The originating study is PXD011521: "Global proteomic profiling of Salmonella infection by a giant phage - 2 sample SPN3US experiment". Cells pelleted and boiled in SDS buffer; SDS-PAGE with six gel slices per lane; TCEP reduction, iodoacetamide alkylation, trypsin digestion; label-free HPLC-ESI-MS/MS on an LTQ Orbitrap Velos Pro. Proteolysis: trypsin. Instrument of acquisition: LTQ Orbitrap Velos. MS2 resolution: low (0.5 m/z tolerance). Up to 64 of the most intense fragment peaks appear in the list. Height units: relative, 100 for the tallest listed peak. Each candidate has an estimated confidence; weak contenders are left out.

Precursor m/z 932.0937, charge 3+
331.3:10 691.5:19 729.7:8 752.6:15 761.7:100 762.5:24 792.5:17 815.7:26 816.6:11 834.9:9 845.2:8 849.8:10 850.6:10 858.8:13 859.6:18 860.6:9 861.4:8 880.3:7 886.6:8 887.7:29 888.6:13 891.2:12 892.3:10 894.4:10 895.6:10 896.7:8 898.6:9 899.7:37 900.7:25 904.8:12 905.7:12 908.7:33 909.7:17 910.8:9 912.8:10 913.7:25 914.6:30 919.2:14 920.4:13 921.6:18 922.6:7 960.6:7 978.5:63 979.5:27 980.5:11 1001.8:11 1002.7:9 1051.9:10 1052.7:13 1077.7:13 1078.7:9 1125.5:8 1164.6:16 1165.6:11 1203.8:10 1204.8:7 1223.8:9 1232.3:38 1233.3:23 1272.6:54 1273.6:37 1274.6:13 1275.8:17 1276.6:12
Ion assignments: 331.3 [y3 +SPK]; 691.5 [y7]; 792.5 [y8 +T]; 921.6 [y9 +E]; 978.5 [y10 +G]; 1077.7 [y11 +V]; 1164.6 [y12 +S]; 761.7 [y15 2+ +PPY]; 834.9 [y16 2+ +F]; 1125.5 [b9]; 1272.6 [b10 +F]; 815.7 [b13 2+ +PPY]; 858.8 [b14 2+ +S]; 908.7 [b15 2+ +V]; 1001.8 [b17 2+ +GE]; 1203.8 [b21 2+]; 1232.3 [b22 2+ +G]; 1275.8 [b23 2+ +S]; 960.6 [y10-H2O]; 752.6 [y15-H2O 2+]; 899.7 [b15-H2O 2+]; 922.6 [y9 isotope]; 979.5 [y10 isotope]; 1078.7 [y11 isotope]; 1165.6 [y12 isotope]; 1273.6 [b10 isotope]
Peptide call: TDSFLFHYNFPPYSVGETGM[Oxidation]VGSPK with an M+1 precursor, 80%; TDSFLFHYN[Deamidated]FPPYSVGETGM[Oxidation]VGSPK, 5%
Either deamidation, or the instrument picked a heavier isotope.
Precursor neutral mass: 2793.259 Da (M+1 peak)